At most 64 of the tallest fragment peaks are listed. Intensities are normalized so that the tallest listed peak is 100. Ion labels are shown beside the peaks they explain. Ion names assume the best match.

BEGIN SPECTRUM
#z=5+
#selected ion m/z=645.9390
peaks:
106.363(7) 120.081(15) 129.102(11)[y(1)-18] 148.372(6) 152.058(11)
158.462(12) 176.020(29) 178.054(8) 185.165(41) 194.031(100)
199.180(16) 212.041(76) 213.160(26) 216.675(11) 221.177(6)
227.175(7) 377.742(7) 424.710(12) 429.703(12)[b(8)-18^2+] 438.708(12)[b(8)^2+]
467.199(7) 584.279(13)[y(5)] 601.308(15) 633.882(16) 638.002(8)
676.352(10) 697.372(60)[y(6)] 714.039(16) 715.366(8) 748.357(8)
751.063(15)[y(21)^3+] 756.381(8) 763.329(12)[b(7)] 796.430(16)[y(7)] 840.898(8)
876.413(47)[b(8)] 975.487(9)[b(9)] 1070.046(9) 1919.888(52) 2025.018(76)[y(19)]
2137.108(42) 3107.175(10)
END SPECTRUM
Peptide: M[Oxidation]AKEGETLVLLDGTEAKLNADTLVIADHNK, 60%

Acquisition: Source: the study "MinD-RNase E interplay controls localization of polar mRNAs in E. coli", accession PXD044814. The origin of the sample is Escherichia coli. Sample details: strain: chi1488 (minicell-producing); material: minicells (cell poles); extract: anti-GFP pull-down of MS2-GFP-bound RNA, on-bead tryptic digest. The enzyme used for digestion was trypsin. Mass spectrometer used: Q Exactive Plus. Processing: isotope clusters collapsed and converted to charge 1; other peaks left as measured.